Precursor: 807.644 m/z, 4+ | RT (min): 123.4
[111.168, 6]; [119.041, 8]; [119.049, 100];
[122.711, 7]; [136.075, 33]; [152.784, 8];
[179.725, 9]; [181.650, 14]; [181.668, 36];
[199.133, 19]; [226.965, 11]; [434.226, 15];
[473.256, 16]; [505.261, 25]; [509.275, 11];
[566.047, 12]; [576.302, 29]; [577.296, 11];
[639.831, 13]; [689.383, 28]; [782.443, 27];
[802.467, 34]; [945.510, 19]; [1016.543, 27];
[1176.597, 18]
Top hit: TPTIAAVAGYALGGGC(+57.02)ELAMM(+15.99)C(+57.02)DVLIAADTAK
Estimated confidence: tentative, 45%
Competing matches: TPTIAAVAGYALGGGC(+57.02)ELAM(+15.99)MC(+57.02)DVLIAADTAK, tentative, 40%
The site of the modification is ambiguous.
Source protein: Probable enoyl-CoA hydratase EchA8 (echA8, P9WNN9); Protein positions: 95-126; Organism: Mycobacterium tuberculosis; Observed mass: 3226.547 Da
Ion assignments (first sequence):
ion	m/z
y4	434.226
y5	505.261
y6	576.302
y7	689.383
y8	802.467
y11	1176.597
b9	782.443
b10	945.510
b11	1016.543
imm(Y)	136.075

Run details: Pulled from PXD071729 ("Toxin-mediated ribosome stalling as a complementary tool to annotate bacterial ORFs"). Source organism: Mycobacterium tuberculosis H37Rv. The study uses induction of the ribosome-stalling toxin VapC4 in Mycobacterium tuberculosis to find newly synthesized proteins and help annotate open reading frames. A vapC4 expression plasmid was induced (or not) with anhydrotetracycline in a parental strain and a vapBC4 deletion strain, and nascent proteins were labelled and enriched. Protease: trypsin. Data acquired on Orbitrap Eclipse.